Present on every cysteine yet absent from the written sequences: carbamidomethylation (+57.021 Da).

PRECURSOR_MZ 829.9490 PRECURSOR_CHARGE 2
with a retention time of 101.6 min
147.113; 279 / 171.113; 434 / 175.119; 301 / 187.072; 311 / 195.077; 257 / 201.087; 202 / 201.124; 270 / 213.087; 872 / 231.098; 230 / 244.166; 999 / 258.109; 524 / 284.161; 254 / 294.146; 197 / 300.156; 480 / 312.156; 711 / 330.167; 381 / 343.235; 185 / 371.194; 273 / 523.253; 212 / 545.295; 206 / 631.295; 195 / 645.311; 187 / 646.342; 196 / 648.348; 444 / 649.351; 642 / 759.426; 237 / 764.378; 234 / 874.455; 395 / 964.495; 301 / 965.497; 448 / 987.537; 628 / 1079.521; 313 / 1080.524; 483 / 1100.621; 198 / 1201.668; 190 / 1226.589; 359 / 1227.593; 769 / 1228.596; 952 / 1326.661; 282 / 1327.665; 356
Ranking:
#1 LGEASTIIDLTSDVPK (99%)
PTMs: none
Monoisotopic mass: 1657.8774 Da
Species: Fusobacterium nucleatum
Observed mass: 1657.883 Da
Order not shown by the fragments: L1-G2, S12-D13
Peaks accounted for: 244.166 y2, 312.156 internal-DVP, 987.537 y9, 258.109 internal-GEA, 300.156 b3, 171.113 b2, 874.455 y8, 330.167 internal-DLT, 147.113 y1, 371.194 b4, 759.426 y7, 545.295 y5, 1100.621 y10, 646.342 y6, 1201.668 y11, 343.235 y3

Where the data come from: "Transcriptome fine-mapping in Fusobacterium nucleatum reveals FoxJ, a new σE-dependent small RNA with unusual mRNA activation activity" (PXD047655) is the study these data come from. Sample from Fusobacterium nucleatum subsp. nucleatum ATCC 23726. Experimental condition: strain: ATCC 23726; material: cells; genome: NZ_CP028109.1. Digestion was done with trypsin. Measured on Orbitrap Fusion (HCD).